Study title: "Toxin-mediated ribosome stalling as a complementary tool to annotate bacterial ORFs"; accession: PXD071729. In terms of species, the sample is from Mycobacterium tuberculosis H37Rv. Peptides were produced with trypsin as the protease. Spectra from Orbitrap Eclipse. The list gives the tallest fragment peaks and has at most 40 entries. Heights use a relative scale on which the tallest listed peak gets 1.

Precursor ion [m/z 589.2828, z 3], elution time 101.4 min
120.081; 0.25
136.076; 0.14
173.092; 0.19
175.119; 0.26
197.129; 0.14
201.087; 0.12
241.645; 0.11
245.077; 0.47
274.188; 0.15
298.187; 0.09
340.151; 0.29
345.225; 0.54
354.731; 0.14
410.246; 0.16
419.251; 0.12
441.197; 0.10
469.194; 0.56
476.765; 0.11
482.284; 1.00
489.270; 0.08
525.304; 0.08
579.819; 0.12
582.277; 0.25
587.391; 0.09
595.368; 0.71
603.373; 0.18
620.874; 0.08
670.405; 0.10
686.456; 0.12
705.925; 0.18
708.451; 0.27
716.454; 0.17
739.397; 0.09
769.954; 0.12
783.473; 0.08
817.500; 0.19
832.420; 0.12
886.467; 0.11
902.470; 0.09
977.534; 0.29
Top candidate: SDGSGDTFLFTQYLSK
Confidence: 60%
Measured neutral mass: 1764.827 Da
Fragment annotation: 739.397 = y6 | 886.467 = y7 | 120.081 = immonium F | 136.076 = immonium Y